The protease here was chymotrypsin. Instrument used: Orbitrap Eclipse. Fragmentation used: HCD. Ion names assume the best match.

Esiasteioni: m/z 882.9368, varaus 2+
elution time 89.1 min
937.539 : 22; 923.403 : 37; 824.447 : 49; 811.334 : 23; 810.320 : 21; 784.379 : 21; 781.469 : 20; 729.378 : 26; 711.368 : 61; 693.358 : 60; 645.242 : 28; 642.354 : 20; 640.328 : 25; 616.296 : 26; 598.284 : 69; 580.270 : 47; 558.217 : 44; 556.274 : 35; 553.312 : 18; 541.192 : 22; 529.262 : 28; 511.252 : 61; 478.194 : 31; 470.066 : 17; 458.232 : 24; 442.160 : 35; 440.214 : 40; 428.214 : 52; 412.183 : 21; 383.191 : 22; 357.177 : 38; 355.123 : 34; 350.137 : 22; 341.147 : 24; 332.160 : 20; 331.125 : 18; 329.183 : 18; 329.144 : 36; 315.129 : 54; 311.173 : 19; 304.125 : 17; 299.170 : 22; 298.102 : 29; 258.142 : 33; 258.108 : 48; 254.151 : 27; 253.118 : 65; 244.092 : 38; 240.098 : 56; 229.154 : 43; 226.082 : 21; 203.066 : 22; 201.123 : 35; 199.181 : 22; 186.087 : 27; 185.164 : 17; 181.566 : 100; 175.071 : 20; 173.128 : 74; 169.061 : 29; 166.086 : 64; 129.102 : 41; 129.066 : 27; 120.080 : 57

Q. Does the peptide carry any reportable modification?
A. The answer is no.

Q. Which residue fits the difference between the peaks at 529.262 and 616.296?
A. Difference 87.034, in line with serine (S) (residue mass 87.032).

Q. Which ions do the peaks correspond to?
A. 166.09: y1 +F, 253.12: y2 +S, 810.32: y7, 923.40: y8 +L, 201.12: b2 +TV, 258.14: b3 +G, 329.18: b4 +A, 458.23: b5 +E, 529.26: b6 +A, 616.30: b7 +S, 729.38: b8 +I, 350.14: y3-18, 478.19: y4-18, 311.17: b4-18, 440.21: b5-18, 511.25: b6-18, 598.28: b7-18, 711.37: b8-18, 824.45: b9-18, 937.54: b10-18, 173.13: a2, 240.10: int. GAE-18, 258.11: int. GAE, 299.17: int. LGQ, 315.13: int. GQE, 329.14: int. GAEA, 331.13: int. QDS, 357.18: int. VGAE, 428.21: int. LGQE, 120.08: immonium F

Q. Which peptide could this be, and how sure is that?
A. TVGAEASIILGQEQDSF
Probability: 0.99
Runners-up: n/a

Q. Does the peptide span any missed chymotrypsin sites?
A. 1, located after L10.